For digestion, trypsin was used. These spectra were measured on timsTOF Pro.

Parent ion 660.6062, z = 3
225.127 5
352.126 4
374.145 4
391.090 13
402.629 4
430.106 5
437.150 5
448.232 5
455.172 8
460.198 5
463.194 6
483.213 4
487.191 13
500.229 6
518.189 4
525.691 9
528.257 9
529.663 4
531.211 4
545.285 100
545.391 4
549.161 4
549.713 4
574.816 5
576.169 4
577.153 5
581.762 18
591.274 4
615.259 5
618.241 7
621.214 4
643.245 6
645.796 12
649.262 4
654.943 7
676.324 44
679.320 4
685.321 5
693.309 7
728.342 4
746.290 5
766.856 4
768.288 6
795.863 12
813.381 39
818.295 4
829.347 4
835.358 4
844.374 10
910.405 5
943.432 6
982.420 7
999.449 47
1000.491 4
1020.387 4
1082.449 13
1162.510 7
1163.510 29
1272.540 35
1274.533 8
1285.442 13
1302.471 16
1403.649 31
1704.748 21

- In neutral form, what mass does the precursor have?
  1978.797 Da [(m/z − 1.00728) × 3].

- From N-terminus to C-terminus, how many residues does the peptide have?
  The peptide is 16 residues long.

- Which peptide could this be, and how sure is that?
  {"C(+57.02)DDGELQYGEHMPIC(+57.02)R": 0.99}

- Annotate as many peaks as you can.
  545.285 y4, 999.449 y8, 676.324 y5, 813.381 y6, 1272.540 y10-H2O, 1403.649 y11, 1704.748 y14, 581.762 y9 2+, 391.090 b3, 487.191 int(YGEH), 645.796 y10 2+, 844.374 y14-NH3 2+, 528.257 y4-NH3, 455.172 int(GEHM), 982.420 y8-NH3, 1162.510 y9, 500.229 y8 2+, 577.153 b5, 430.106 b4-H2O, 448.232 y3, 766.856 y12 2+, 818.295 b7, 549.161 a5

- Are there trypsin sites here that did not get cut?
  No site was missed.

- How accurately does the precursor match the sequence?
  By calculation the m/z is 660.6063, which means an error of -0.2 ppm.

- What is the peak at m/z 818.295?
  That peak, m/z 818.295, is b7: the first 7 residues (CDDGELQ), charge 1+.

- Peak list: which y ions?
  y3, y4, y5, y6, y8, y9, y10, y11, y12 and y14.